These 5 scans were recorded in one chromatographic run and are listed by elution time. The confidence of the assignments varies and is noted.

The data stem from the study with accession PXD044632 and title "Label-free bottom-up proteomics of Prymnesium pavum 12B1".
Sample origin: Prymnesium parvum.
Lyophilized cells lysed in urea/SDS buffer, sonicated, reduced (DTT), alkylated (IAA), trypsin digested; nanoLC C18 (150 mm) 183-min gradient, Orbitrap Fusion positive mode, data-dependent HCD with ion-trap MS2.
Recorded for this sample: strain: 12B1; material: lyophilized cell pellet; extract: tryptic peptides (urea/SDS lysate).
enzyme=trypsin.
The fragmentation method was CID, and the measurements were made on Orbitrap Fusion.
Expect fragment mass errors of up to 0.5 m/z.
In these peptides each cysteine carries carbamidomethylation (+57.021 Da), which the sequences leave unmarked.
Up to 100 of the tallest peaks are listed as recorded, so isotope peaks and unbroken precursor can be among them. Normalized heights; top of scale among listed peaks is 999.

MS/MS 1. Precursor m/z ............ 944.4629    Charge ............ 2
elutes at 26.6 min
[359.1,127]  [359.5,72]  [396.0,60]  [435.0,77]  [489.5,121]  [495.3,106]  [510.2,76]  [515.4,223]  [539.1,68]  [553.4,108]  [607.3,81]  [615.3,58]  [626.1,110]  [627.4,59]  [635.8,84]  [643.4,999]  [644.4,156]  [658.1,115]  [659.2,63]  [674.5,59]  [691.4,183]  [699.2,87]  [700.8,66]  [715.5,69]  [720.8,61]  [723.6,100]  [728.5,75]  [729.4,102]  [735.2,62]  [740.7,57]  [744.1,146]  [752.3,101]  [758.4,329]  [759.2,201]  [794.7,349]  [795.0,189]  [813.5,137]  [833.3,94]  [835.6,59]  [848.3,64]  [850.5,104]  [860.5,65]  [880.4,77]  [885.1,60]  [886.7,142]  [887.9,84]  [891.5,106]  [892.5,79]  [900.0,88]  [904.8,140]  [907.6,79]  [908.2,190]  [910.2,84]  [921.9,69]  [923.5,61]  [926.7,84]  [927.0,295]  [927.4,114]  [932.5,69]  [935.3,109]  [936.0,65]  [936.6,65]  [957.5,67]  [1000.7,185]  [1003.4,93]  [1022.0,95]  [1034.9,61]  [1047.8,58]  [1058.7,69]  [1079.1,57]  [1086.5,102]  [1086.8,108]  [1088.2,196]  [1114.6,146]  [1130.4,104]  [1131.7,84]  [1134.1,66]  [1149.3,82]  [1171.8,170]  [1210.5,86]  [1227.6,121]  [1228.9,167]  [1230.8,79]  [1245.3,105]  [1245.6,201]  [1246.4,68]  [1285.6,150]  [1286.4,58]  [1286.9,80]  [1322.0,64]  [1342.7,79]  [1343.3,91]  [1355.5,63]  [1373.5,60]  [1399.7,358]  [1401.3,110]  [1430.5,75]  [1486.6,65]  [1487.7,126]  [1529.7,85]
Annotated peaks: none made
Best candidate: none found

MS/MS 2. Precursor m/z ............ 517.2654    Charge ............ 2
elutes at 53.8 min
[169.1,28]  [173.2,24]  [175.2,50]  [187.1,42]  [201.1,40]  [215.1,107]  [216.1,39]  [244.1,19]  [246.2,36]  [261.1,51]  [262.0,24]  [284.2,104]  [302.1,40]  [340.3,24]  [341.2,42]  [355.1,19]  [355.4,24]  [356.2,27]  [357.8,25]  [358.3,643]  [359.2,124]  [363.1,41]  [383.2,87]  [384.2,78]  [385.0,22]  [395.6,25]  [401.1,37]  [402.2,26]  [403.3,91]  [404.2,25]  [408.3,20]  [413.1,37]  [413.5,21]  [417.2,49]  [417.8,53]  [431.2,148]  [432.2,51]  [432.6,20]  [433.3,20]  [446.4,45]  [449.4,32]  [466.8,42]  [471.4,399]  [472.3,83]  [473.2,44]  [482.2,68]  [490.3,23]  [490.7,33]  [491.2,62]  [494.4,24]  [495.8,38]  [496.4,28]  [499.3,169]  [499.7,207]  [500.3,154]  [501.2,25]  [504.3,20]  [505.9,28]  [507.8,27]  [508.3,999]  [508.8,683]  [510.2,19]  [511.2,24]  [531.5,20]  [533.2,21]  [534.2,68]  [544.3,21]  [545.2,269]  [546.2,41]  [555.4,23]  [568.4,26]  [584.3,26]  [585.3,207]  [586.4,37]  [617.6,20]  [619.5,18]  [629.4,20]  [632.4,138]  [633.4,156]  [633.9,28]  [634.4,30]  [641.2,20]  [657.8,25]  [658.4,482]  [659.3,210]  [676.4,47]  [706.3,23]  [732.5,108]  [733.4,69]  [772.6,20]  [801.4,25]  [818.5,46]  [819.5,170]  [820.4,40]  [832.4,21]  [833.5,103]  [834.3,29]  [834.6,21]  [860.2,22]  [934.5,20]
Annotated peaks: y2 261.1, y3 358.3, y4 471.4, y5 585.3, y6 732.5, y7 833.5, b2 201.1, b3 302.1, b6 676.4, y3-H2O 340.3, b3-H2O 284.2, b4-H2O 431.2, b6-H2O 658.4, a2 173.2, precursor-H2O^2 508.3, y3 iso1 359.2, b4-H2O iso1 432.2, y4 iso1 472.3, y5 iso1 586.4, b6-H2O iso1 659.3
Best candidate: EATFNLPNK
Assignment confidence: fairly confident
Other contenders: none
From protein: NAD-dependent epimerase/dehydratase domain-containing protein (AB1Y20_001196, A0AB34K807); Residues: 932-940

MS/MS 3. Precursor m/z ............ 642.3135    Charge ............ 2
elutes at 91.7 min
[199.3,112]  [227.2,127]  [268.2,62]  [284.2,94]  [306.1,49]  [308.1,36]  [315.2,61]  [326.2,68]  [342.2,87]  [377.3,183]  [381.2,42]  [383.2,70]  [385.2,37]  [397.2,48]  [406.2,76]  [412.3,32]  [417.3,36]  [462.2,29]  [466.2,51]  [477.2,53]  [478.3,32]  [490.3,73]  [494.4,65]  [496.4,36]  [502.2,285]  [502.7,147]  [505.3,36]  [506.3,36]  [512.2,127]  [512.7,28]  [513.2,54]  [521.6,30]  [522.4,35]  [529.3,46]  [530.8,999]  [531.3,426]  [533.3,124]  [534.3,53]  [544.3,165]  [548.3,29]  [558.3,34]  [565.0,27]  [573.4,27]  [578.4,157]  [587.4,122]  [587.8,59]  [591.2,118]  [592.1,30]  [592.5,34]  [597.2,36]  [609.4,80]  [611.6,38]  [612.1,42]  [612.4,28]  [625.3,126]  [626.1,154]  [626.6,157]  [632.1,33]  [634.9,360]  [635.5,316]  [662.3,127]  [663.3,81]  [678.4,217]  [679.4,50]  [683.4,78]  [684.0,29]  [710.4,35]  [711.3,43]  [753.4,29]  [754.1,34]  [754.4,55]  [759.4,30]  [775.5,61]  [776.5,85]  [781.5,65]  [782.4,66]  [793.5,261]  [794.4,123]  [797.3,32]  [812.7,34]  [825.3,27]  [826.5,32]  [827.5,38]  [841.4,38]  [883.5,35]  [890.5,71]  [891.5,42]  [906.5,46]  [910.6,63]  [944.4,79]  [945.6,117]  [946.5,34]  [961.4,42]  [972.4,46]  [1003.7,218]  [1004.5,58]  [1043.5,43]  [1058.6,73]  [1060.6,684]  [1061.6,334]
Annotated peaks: none made
Best candidate: unassigned

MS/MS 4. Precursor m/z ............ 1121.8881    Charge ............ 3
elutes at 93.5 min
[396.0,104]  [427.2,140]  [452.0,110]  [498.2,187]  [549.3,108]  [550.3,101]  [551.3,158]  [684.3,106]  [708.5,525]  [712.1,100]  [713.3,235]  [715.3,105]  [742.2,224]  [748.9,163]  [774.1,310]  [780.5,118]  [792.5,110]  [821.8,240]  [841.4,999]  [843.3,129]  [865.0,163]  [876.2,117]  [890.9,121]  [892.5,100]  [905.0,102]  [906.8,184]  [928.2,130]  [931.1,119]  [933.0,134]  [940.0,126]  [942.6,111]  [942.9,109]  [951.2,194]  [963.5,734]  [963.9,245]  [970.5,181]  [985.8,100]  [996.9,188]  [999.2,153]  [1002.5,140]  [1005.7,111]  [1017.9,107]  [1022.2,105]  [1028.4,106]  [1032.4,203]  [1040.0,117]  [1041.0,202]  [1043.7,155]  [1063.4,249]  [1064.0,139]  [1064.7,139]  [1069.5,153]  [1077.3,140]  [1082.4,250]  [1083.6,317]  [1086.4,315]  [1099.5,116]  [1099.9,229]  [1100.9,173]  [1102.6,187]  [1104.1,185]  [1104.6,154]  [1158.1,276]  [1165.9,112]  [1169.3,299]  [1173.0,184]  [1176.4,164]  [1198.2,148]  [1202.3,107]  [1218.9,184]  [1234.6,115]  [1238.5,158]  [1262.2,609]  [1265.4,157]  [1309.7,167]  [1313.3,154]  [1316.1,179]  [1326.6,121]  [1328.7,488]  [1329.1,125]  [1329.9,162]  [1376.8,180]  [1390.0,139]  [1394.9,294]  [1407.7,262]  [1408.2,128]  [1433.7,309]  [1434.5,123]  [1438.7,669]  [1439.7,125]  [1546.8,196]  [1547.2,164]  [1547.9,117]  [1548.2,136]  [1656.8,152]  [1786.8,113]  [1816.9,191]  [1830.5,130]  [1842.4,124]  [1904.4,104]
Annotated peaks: y4 498.2, y6 708.5, y12 1407.7, y17^2 963.5, y18^2 1028.4, y23^2 1262.2, y24^2 1326.6, b7 841.4, b12 1309.7, b13 1438.7, b19^2 1043.7, b24^2 1328.7, b26^2 1433.7, b28^2 1546.8, b13 iso1 1439.7
Best candidate: REVDLVEPDAGQEPPPQVEEEAQLPLPEPR
Assignment confidence: fairly confident
Other contenders: none
From protein: Ribosomal RNA small subunit methyltransferase NEP1 (AB1Y20_000312, A0AB34K9R3); Residues: 40-69

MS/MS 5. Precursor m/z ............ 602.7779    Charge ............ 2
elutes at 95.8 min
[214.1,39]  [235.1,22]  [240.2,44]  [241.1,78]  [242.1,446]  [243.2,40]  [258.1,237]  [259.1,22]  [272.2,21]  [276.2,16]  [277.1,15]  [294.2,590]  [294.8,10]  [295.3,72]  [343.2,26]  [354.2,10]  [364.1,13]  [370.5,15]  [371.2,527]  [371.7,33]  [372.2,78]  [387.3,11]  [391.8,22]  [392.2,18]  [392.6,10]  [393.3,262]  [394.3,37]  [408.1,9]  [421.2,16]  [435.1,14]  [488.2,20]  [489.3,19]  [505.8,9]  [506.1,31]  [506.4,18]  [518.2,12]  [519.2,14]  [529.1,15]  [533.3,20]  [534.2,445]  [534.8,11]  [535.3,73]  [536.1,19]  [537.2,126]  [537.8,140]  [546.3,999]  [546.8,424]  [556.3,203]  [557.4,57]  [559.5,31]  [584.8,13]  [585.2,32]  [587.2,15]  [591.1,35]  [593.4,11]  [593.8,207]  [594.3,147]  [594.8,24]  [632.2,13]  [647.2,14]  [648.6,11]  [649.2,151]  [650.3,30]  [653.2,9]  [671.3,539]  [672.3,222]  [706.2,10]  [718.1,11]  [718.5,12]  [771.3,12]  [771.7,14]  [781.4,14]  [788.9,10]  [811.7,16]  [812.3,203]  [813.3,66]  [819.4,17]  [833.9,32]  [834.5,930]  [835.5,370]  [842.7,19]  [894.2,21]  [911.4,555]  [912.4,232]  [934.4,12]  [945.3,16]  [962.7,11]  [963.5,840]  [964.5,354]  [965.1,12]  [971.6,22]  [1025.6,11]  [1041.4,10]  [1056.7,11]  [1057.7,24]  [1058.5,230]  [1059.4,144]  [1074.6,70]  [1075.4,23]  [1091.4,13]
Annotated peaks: none made
Best candidate: not identified